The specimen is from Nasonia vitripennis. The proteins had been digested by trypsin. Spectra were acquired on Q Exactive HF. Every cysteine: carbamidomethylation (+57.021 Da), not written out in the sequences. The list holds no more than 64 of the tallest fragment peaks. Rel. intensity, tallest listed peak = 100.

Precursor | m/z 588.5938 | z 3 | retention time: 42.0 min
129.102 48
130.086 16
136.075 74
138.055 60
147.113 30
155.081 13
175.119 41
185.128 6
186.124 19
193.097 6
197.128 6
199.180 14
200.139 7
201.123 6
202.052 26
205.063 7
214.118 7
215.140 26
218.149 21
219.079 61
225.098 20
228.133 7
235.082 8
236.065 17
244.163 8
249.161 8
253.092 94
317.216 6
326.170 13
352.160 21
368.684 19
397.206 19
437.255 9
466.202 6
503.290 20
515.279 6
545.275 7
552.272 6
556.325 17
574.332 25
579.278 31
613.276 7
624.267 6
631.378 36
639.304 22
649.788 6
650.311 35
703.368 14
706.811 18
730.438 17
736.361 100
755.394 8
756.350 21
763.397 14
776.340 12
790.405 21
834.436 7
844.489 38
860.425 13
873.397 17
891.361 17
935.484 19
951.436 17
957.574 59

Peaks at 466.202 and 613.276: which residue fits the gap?
gap=147.074; residue=phenylalanine (F); residue mass=147.068

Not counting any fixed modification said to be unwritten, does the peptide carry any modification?
None.

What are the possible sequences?
DHVNFYDHPSDYVR (confidence 0.90)

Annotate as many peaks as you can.
136.075 Imm-Y; 175.119 y1; 225.098 a2; 235.082 b2-H2O; 253.092 b2; 352.160 b3; 368.684 y6 2+; 437.255 y3; 466.202 b4; 552.272 y4; 613.276 b5; 639.304 y5; 649.788 y10 2+; 706.811 y11 2+; 736.361 y6; 756.350 y12 2+; 776.340 b6; 891.361 b7
Likely co-fragmented peptide: YIM[Oxidation]AEYNASEATVQR, 3+, precursor 587.94. Ions: 503.290 y4; 574.332 y5; 624.267 b5; 703.368 y6; 790.405 y7